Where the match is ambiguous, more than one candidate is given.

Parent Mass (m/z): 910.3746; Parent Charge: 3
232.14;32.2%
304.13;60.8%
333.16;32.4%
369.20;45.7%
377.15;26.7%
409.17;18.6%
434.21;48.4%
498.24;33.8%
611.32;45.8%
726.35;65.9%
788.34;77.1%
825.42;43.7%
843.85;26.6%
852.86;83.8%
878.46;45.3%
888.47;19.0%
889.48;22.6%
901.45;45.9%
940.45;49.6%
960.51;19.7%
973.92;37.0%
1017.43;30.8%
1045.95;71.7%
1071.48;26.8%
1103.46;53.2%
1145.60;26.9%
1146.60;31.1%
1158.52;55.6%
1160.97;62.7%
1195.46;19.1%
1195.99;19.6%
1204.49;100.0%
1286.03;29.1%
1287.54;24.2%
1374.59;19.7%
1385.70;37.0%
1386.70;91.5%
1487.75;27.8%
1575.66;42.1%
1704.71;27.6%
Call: GTYSDDGSEIEGGSSESMDVDLEHGR (99%)
Chemical formula: C108H165N31O50S
Residues whose order the peaks leave open: G1-T2, E9-I10, G12-S14, S15-E16, G25-R26
Ion assignments: [(232.14, "y2"), (304.13, "b3-18"), (369.20, "y3"), (409.17, "b4"), (498.24, "y4"), (611.32, "y5"), (726.35, "y6"), (788.34, "y15^2"), (825.42, "y7"), (843.85, "y16-18^2"), (852.86, "y16^2"), (940.45, "y8"), (973.92, "y18^2"), (1017.43, "y19^2"), (1045.95, "y20^2"), (1071.48, "y9"), (1103.46, "y21^2"), (1158.52, "y10"), (1160.97, "y22^2"), (1204.49, "y23^2"), (1286.03, "y24^2"), (1374.59, "y12"), (1575.66, "y15"), (1704.71, "y16")]

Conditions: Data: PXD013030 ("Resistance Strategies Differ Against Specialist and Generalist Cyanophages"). Recorded for this sample: organism: Synechococcus; treatment: cyanophage infection. Digestion protease: trypsin. The measurements used Q Exactive as the mass spectrometer and HCD for fragmentation.